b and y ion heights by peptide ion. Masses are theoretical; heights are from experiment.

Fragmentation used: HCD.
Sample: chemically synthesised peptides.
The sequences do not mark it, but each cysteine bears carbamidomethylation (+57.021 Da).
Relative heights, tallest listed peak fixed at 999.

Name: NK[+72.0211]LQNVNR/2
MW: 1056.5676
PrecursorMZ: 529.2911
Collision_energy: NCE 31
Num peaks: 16
175.119 113 y1
278.658 1 b4^2
289.162 139 y2
315.166 753 b2
315.670 6 y5^2
372.212 15 y6^2
388.230 91 y3
428.250 176 b3
472.270 92 y7^2
502.273 287 y4
556.309 11 b4
630.332 650 y5
670.352 12 b5
743.416 999 y6
769.420 13 b6
943.532 36 y7

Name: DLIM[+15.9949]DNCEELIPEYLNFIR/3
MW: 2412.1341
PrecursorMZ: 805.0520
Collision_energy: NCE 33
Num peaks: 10
175.119 561 y1
229.118 52 b2
288.203 49 y2
526.282 240 y8^2
549.314 101 y4
662.398 86 y5
825.462 285 y6
954.504 131 y7
1051.557 999 y8
1164.641 60 y9

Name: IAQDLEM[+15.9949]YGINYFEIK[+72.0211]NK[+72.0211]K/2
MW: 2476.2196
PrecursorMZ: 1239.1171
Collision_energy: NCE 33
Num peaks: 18
147.113 130 y1
185.128 165 b2
313.187 141 b3
347.229 597 y2
428.214 499 b4
461.272 667 y3
541.298 94 b5
661.388 999 y4
670.341 118 b6
774.472 572 y5
903.515 381 y6
1025.514 91 y15^2
1050.583 340 y7
1213.646 235 y8
1327.689 453 y9
1440.773 101 y10
1497.795 402 y11
1660.858 184 y12

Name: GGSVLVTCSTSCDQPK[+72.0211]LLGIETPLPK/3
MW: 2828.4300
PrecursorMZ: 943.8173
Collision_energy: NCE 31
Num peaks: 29
115.050 33 b2
147.113 282 y1
202.082 86 b3
244.166 892 y2
301.151 265 b4
357.250 41 y3
414.235 403 b5
454.302 641 y4
513.303 312 b6
555.350 356 y5
614.351 212 b7
684.393 298 y6
689.421 531 y12^2
797.477 101 y7
854.498 999 y8
875.393 48 b16^2
962.461 18 b10
967.582 685 y9
985.019 23 y17^2
1028.535 13 y18^2
1080.666 373 y10
1138.051 10 b21^2
1280.782 62 y11
1314.685 34 y23^2
1377.835 544 y12
1386.712 14 y25^2
1452.609 16 b14
1549.662 60 b15
1620.921 15 y14

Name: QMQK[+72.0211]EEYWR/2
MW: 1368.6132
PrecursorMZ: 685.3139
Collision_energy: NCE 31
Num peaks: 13
175.119 999 y1
260.106 153 b2
361.198 258 y2
388.165 68 b3
491.735 97 y6^2
524.262 234 y3
588.281 7 b4
598.258 65 b8^2
653.304 379 y4
782.347 504 y5
982.463 320 y6
1110.521 557 y7
1241.562 161 y8

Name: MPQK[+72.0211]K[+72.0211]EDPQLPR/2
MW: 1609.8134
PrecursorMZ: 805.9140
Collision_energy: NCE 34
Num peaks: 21
175.119 91 y1
229.101 24 b2
272.172 197 y2
357.159 65 b3
385.256 46 y3
513.314 9 y4
527.780 12 y8^2
557.275 90 b4
610.367 999 y5
627.838 14 y9^2
691.867 13 y10^2
725.394 87 y6
740.394 164 y11^2
757.391 35 b5
854.437 157 y7
886.434 22 b6
1001.461 99 b7
1054.553 244 y8
1254.669 189 y9
1382.727 83 y10
1479.780 18 y11

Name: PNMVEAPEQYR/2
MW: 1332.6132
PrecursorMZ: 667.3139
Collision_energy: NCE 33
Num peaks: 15
175.119 366 y1
212.103 999 b2
338.182 55 y2
343.143 541 b3
442.212 81 b4
466.241 111 y3
571.254 29 b5
595.283 19 y4
618.788 41 y10^2
692.336 550 y5
763.373 443 y6
892.416 948 y7
991.484 534 y8
1122.525 466 y9
1236.568 234 y10

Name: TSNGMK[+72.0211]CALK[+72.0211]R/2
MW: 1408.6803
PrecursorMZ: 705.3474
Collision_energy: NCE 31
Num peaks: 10
175.119 999 y1
189.087 131 b2
360.151 93 b4
375.235 221 y2
488.319 159 y3
559.356 196 y4
691.308 237 b6
851.339 15 b7
1107.565 40 y8
1235.576 9 b10

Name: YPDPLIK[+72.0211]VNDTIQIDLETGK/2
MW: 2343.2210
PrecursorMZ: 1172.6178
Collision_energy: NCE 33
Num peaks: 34
147.113 190 y1
204.134 420 y2
261.123 224 b2
305.182 999 y3
376.150 779 b3
434.225 418 y4
473.203 150 b4
547.309 663 y5
586.287 619 b5
662.336 855 y6
664.840 110 b11^2
699.371 646 b6
775.420 450 y7
785.412 60 b13^2
899.487 440 b7
903.478 525 y8
936.520 43 y16^2
985.046 110 y17^2
998.556 305 b8
1016.562 230 y9
1091.086 32 y19^2
1099.565 127 b19^2
1112.599 59 b9
1117.610 333 y10
1227.626 114 b10
1232.637 257 y11
1328.673 218 b11
1346.680 802 y12
1441.757 112 b12
1445.748 686 y13
1569.816 75 b13
1645.864 700 y14
1758.948 185 y15
1969.085 86 y17

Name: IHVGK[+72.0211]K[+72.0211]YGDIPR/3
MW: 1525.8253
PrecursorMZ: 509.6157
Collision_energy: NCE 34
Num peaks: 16
136.589 14 y2^2
175.119 347 y1
251.150 340 b2
272.172 272 y2
350.219 279 b3
360.687 24 y6^2
385.256 607 y3
404.240 31 b6^2
407.240 69 b4
460.745 39 y7^2
500.283 187 y4
557.304 999 y5
607.356 350 b5
720.367 682 y6
807.472 265 b6
920.484 68 y7

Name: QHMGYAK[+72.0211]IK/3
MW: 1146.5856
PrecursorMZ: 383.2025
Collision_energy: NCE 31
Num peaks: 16
147.113 999 y1
199.086 42 b3^2
227.597 40 b4^2
260.197 405 y2
266.125 97 b2
266.179 73 y4^2
397.165 128 b3
454.187 121 b4
460.313 467 y3
531.350 535 y4
617.250 45 b5
688.287 56 b6
694.413 52 y5
751.435 52 y6
882.475 69 y7
888.403 4 b7

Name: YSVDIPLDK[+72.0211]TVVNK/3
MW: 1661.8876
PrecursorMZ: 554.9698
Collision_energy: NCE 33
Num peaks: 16
147.113 475 y1
251.103 439 b2
261.156 786 y2
350.171 79 b3
360.224 722 y3
380.732 96 y6^2
459.293 352 y4
465.198 999 b4
543.314 604 y9^2
560.340 846 y5
578.282 533 b5
675.335 196 b6
760.456 335 y6
875.483 905 y7
988.567 259 y8
1085.620 342 y9

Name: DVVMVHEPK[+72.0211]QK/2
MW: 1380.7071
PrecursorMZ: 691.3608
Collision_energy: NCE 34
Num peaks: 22
147.113 117 y1
215.103 634 b2
275.171 83 y2
314.171 677 b3
419.725 215 y6^2
445.212 192 b4
469.259 86 y7^2
475.287 58 y3
534.779 104 y8^2
544.280 57 b5
572.340 999 y4
584.313 166 y9^2
633.847 21 y10^2
681.339 86 b6
701.383 180 y5
810.381 147 b7
838.442 487 y6
937.510 245 y7
1068.551 289 y8
1107.550 39 b9
1167.619 110 y9
1235.609 23 b10

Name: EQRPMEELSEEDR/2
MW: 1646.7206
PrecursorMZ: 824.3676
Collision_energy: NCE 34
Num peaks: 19
175.119 849 y1
258.108 100 b2
290.146 457 y2
414.210 345 b3
419.188 205 y3
617.766 92 y10^2
635.263 111 y5
748.347 190 y6
759.846 999 y12^2
771.345 149 b6
877.390 155 y7
900.388 175 b7
1006.432 104 y8
1013.472 125 b8
1137.473 112 y9
1229.547 191 b10
1234.526 913 y10
1358.589 216 b11
1473.616 386 b12